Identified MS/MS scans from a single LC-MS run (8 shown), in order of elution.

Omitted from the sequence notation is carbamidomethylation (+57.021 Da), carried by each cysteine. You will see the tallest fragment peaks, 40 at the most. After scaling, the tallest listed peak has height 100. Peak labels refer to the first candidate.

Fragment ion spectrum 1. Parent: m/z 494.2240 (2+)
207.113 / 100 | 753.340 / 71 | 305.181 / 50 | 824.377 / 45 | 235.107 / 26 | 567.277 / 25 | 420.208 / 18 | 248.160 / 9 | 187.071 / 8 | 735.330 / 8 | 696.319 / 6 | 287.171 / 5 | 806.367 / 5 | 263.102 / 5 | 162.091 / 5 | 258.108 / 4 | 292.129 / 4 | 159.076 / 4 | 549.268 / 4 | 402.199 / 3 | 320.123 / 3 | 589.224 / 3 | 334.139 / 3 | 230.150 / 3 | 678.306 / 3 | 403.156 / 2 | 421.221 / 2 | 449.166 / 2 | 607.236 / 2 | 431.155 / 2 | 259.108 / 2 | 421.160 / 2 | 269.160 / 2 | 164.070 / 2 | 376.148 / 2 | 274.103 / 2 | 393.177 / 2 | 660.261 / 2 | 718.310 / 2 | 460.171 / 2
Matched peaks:
ion	m/z
y2	248.160
y3	305.181
y4	420.208
y5	567.277
y6	696.319
y7	753.340
y8	824.377
b2	235.107
b3	292.129
y2-18	230.150
y3-18	287.171
y4-18	402.199
y5-18	549.268
y6-18	678.306
y7-18	735.330
y8-18	806.367
a2	207.113
internal-GT	159.076
internal-GE	187.071
internal-AGE	258.108
internal-FD	263.102
internal-DGT	274.103
internal-FDG	320.123
internal-GEF	334.139
internal-GEFD	449.166
Best candidate: YAGEFDGTK (confidence 0.99)
Monoisotopic mass: 986.4345 Da | Error: -1.1 ppm | Measured neutral mass: 986.433 Da

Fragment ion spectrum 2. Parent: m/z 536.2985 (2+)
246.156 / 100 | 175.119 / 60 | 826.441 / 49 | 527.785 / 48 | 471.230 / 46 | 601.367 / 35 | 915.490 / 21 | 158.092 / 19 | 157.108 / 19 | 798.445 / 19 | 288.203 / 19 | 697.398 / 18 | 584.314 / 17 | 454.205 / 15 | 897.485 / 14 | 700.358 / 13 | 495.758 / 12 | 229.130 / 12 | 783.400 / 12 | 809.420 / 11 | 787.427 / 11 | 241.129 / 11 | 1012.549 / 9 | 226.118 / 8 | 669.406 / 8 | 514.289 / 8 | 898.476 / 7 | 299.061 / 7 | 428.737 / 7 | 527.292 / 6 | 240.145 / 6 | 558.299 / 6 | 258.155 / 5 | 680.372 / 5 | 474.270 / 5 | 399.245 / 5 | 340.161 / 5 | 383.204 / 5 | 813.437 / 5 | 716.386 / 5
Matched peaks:
ion	m/z
y1	175.119
y2	246.156
y5	601.367
y6	716.386
y7	787.427
y8	915.490
b4	471.230
b5	584.314
b6	697.398
b7	826.441
b8	897.485
y1-18	157.108
y1-17	158.092
y2-17	229.130
b4-17	454.205
b6-17	680.372
b7-17	809.420
a6	669.406
a7	798.445
prec-18^2	527.292
prec-17^2	527.785
Best candidate: RQADLLEAR (confidence 0.99)
Monoisotopic mass: 1070.5833 Da | Error: -0.8 ppm | Measured neutral mass: 1070.582 Da

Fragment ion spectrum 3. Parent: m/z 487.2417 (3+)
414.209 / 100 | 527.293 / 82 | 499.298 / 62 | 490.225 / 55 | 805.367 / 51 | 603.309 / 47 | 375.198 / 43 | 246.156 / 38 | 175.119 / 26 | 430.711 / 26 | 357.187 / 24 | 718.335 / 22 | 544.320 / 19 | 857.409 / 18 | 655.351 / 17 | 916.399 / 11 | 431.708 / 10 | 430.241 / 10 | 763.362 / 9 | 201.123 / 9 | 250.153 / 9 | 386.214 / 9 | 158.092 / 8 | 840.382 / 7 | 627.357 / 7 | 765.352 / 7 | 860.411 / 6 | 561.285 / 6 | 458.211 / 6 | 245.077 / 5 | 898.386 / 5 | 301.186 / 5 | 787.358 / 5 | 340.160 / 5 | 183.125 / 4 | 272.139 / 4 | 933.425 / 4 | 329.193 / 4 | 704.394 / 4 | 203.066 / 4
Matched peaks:
ion	m/z
y1	175.119
y2	246.156
y3	375.198
y4	490.225
y5	603.309
y6	718.335
y7	805.367
y8	933.425
b3	357.187
b4	414.209
b5	527.293
b6	655.351
b8	857.409
y1-17	158.092
y7-18	787.358
y8-17	916.399
y8-18^2	458.211
b3-17	340.160
b8-17	840.382
a3	329.193
a4	386.214
a5	499.298
a6	627.357
internal-SD	203.066
internal-DE	245.077
Best candidate: RAEGIQSDLDEAR (confidence 0.99)
Monoisotopic mass: 1458.7063 Da | Error: -2.1 ppm | Measured neutral mass: 1458.703 Da

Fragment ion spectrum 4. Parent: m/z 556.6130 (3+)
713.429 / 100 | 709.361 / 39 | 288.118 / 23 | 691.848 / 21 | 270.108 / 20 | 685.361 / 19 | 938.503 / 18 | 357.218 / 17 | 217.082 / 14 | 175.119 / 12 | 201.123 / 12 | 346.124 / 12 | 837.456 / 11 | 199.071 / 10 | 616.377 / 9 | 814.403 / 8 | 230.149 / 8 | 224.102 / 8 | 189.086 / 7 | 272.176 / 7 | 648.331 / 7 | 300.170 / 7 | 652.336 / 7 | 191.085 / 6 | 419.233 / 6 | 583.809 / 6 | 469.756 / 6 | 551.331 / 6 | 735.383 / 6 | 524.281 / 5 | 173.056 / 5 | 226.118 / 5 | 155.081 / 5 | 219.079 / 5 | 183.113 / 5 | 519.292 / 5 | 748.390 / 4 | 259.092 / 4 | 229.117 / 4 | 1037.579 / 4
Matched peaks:
ion	m/z
y1	175.119
y4	524.281
y6	652.336
y7	709.361
y8	837.456
y8^2	419.233
y9	938.503
y9^2	469.756
y10	1037.579
y10^2	519.292
y11^2	583.809
y12^2	648.331
y13^2	691.848
y14^2	748.390
b2	173.056
internal-SEE	346.124
Best candidate: GDLSEEVTKGGATFTR (confidence 0.99)
Monoisotopic mass: 1666.8162 Da | Error: +0.6 ppm | Measured neutral mass: 1666.817 Da

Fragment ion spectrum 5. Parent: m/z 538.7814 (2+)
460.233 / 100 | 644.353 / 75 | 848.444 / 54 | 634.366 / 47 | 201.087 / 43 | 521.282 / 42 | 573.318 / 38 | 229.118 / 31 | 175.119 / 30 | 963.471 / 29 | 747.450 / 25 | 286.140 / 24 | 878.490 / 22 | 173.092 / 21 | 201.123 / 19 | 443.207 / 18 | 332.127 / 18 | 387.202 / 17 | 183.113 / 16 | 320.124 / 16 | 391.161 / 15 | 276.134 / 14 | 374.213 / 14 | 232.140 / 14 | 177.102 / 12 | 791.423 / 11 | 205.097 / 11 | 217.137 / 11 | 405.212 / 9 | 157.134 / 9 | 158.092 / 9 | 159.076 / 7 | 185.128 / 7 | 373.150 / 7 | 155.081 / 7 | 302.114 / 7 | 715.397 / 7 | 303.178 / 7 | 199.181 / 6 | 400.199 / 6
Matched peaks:
ion	m/z
y1	175.119
y2	232.140
y4	460.233
y5	573.318
y6	644.353
y7	791.423
y8	848.444
y9	963.471
b2	229.118
b3	286.140
y1-17	158.092
y4-17	443.207
a2	201.123
internal-AL-28	157.134
internal-GF-28	177.102
internal-AL	185.128
internal-GF	205.097
internal-GFA	276.134
internal-DGF	320.124
internal-DGFA	391.161
Best candidate: LDGFALPMGR (confidence 0.99)
Monoisotopic mass: 1075.5485 Da | Error: -0.2 ppm | Measured neutral mass: 1075.548 Da

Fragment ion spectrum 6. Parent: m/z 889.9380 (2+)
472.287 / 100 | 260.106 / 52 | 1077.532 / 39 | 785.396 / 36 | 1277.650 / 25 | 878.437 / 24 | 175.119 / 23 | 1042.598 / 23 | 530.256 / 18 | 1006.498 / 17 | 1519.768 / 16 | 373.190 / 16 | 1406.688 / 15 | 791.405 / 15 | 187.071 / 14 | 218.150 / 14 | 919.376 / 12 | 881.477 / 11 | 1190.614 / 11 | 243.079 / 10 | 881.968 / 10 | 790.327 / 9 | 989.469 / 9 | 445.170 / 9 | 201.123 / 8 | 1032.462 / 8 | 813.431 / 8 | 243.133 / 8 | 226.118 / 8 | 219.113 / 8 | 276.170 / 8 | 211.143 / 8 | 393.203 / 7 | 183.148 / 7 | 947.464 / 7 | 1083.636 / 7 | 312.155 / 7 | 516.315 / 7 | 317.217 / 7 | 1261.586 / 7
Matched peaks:
ion	m/z
y1	175.119
y4	472.287
y7	791.405
y8	878.437
y9	1006.498
y10	1077.532
y11	1190.614
y12	1277.650
y13	1406.688
y14	1519.768
b2	260.106
b3	373.190
y9-17	989.469
b2-17	243.079
internal-PL-28	183.148
internal-SL	201.123
internal-PL	211.143
internal-LE	243.133
Best candidate: MQLESLAQSGFDPLSR (confidence 0.99)
Monoisotopic mass: 1777.8669 Da | Error: -3.1 ppm | Measured neutral mass: 1777.861 Da

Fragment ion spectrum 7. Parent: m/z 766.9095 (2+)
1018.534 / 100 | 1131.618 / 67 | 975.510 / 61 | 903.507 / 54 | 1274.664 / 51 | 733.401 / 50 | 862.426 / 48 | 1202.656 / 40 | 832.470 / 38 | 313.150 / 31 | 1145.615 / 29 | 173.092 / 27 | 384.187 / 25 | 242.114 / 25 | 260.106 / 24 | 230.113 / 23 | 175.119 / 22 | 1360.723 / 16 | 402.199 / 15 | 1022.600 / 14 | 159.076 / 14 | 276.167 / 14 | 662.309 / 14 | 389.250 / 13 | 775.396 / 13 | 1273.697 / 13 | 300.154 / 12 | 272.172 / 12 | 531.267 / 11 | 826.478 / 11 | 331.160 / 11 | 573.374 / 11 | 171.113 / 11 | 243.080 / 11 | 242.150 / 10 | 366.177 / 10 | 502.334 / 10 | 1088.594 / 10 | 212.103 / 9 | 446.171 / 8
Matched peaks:
ion	m/z
y1	175.119
y2	276.167
y3	389.250
y4	502.334
y5	573.374
y6	733.401
y7	832.470
y8	903.507
y9	1018.534
y10	1131.618
y11	1202.656
y12	1273.697
y13	1360.723
b2	173.092
b4	331.160
b5	402.199
b3-18	242.114
b4-18	313.150
b5-18	384.187
internal-AS	159.076
internal-AV	171.113
internal-ASA-18	212.103
internal-ASA	230.113
internal-VC	260.106
internal-ALD	300.154
internal-DAVC	446.171
Best candidate: TASAALDAVCALITR (confidence 0.99)
Monoisotopic mass: 1531.8028 Da | Error: +1.1 ppm | Measured neutral mass: 1531.804 Da

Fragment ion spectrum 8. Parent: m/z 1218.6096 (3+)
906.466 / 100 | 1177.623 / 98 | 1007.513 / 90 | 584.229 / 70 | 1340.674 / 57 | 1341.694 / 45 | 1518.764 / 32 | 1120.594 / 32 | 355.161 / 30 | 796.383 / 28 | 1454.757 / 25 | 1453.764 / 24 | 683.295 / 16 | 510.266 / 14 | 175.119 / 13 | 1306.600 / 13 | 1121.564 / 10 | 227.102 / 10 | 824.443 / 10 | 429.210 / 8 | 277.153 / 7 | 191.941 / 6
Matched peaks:
ion	m/z
y1	175.119
y4	510.266
y8	906.466
y9	1007.513
y10	1120.594
y11	1177.623
y12	1340.674
y13	1453.764
b12	1306.600
b14	1518.764
internal-PE	227.102
internal-LY	277.153
internal-PEQ	355.161
internal-PEQND	584.229
internal-PEQNDV	683.295
y13 iso1	1454.757
Best candidate: VIFDPAGSFWADIVPEQNDVLYGITPAVETAYR (confidence 0.90)
Monoisotopic mass: 3652.8090 Da | Error: -0.5 ppm | Measured neutral mass: 3652.807 Da

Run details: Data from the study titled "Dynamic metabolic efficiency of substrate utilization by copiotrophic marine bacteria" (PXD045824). The study's record names Alteromonas macleodii and Ruegeria pomeroyi DSS-3. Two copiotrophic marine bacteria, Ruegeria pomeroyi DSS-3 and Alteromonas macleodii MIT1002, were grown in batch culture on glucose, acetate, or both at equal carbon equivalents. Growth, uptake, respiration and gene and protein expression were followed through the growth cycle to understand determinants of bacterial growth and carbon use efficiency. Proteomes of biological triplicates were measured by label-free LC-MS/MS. The sample: strain: DSS-3; material: cells; medium: acetate. The protein sample was treated with trypsin for digestion. Measured on Orbitrap Fusion.